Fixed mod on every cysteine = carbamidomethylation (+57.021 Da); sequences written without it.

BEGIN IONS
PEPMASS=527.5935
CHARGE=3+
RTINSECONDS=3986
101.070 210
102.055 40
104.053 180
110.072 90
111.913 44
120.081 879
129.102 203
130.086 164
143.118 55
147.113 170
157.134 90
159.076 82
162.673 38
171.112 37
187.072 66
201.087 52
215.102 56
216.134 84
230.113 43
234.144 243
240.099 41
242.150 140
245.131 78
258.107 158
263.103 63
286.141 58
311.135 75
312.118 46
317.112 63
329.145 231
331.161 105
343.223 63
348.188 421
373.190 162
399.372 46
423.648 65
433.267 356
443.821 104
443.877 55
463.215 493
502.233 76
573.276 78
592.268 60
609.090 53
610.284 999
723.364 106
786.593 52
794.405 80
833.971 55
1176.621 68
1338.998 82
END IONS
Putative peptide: MLQEAVDALFDNSK - 99%
Modified residues: none; Bond coverage: 11 of 13; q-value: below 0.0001; Order taken from the database: M1-L2, V6-D7
Fragment annotation: 147.113: y1; 234.144: y2; 348.188: y3; 463.215: y4; 610.284: y5; 723.364: y6; 794.405: y7; 245.131: b2; 373.190: b3; 502.233: b4; 573.276: b5; 129.102: y1-H2O; 130.086: y1-NH3; 216.134: y2-H2O; 331.161: y3-NH3; 592.268: y5-H2O; 143.118: AV-CO internal; 159.076: DA-CO internal; 171.112: AV internal; 187.072: DA internal; 201.087: EA internal; 215.102: VD internal; 230.113: QE-CO internal; 240.099: QE-H2O internal; 242.150: LQ internal; 258.107: QE internal; 263.103: FD internal; 286.141: AVD internal; 311.135: QEA-H2O internal; 329.145: QEA internal; 101.070: immonium Q; 102.055: immonium E; 104.053: immonium M; 120.081: immonium F

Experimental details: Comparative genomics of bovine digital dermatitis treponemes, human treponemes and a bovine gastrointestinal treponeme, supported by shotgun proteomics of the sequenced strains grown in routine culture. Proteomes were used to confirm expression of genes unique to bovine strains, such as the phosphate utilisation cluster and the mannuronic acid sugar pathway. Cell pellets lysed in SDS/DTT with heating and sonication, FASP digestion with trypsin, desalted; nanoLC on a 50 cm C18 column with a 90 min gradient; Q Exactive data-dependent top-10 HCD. Sample details: material: cell pellet. The proteins had been digested by trypsin. What were the spectra measured on? Q Exactive.